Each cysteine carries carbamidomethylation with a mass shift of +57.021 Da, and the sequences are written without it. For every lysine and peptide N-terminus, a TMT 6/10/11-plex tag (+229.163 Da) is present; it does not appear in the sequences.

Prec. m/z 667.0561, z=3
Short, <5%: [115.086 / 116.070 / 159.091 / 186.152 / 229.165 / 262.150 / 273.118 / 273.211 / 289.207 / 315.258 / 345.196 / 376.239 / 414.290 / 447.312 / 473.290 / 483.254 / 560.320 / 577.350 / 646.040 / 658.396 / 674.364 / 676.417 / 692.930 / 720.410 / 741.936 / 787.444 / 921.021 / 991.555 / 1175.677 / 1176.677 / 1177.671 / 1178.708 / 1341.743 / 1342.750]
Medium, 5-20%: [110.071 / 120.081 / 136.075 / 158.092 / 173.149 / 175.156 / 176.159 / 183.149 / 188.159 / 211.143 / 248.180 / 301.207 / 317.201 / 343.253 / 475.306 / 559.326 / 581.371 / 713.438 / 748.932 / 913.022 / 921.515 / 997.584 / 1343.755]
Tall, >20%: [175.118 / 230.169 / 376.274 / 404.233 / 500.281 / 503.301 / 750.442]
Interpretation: SSVPLLNSKDPIDR (0.99)
Chemical formula: C82[13C]8H153N21[15N]2O27; Share of listed intensity explained: 64%; Backbone bonds with an ion: 7 of 13; Source protein: Acetyl-CoA carboxylase 1 (Acaca, Q5SWU9); Location: 1907-1920; Species: Mus musculus; Cleavage: one end was not made by the enzyme; Order taken from the database: P4-L5, L6-K9, P11-D13
Annotation: 175.118 -> y(1), 500.281 -> y(4), 748.932 -> y(11)²⁺, 317.201 -> b(1), 404.233 -> b(2), 503.301 -> b(3), 713.438 -> b(5), 692.930 -> b(9)²⁺, 750.442 -> b(10)²⁺, 913.022 -> b(13)²⁺, 158.092 -> y(1)-NH3, 273.118 -> y(2)-NH3, 483.254 -> y(4)-NH3, 741.936 -> b(10)-NH3²⁺, 289.207 -> a(1), 376.239 -> a(2), 475.306 -> a(3), 183.149 -> int. PL-CO, 211.143 -> int. PL, 473.290 -> int. KD, 560.320 -> int. SKD, 674.364 -> int. NSKD, 230.169 -> tag ion

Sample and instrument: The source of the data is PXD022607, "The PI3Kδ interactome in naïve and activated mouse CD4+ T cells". The analysed material came from Mus musculus. Digestion protease: trypsin. The peptide ions were fragmented by HCD; the mass spectrometer was Q Exactive Plus.